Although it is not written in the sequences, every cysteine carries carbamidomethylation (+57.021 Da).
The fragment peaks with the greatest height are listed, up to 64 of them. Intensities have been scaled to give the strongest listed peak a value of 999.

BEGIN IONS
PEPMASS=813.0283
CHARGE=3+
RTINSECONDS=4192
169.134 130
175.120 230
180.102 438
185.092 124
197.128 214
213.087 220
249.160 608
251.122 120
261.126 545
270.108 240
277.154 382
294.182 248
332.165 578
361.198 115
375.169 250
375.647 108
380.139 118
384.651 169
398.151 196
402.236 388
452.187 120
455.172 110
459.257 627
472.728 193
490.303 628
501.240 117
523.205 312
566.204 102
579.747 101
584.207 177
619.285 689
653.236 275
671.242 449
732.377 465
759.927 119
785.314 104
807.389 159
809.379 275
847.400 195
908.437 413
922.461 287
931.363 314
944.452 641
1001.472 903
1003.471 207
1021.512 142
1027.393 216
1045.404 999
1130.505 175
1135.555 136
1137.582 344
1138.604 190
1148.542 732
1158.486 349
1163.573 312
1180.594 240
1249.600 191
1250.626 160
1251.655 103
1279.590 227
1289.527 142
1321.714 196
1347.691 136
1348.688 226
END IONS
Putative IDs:
1. EMHGESPYNIMFGPDICGPGTK, 99%
Modifications: only the fixed ones
Calculated monoisotopic mass: 2436.0548 Da
Precursor mass error: +3.4 ppm
Matched intensity: 55%
Cleavages seen: 16 of 21
Protein match: Calreticulin (DPMN_030533, A0A9D4RI67)
Organism: Dreissena polymorpha
Neutral mass: 2436.063 Da
Residues the ladder does not order: E1-H3, P19-K22
Assignments: y4 at 402.236, y5 at 459.257, y6 at 619.285, y7 at 732.377, y8 at 847.400, y9 at 944.452, y9^2 at 472.728, y10 at 1001.472, y10^2 at 501.240, y11 at 1148.542, y12 at 1279.590, b3 at 398.151, b4 at 455.172, b5 at 584.207, b6 at 671.242, b7^2 at 384.651, b8 at 931.363, b9 at 1045.404, b9^2 at 523.205, b10 at 1158.486, b10^2 at 579.747, b11 at 1289.527, b3-H2O at 380.139, b5-H2O at 566.204, b6-H2O at 653.236, b7-H2O^2 at 375.647, b9-H2O at 1027.393, internal-SP at 185.092, internal-PD at 213.087, internal-GPD at 270.108, internal-PYN at 375.169
Likely co-fragmented peptide: YLVNNLTSDDPVFK/2 at m/z 812.92, with b2 at 277.154, y2 at 294.182, y4 at 490.303, y7 at 807.389, y8 at 908.437, y11 at 1249.600

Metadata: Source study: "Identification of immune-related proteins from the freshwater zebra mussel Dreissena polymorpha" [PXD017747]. Source organism: Dreissena polymorpha. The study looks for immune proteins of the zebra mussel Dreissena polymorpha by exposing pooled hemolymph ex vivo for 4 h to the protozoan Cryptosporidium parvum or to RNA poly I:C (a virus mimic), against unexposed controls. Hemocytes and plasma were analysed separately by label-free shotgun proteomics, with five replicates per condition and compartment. The peptides come from proteins digested with trypsin. Measured on Q Exactive HF.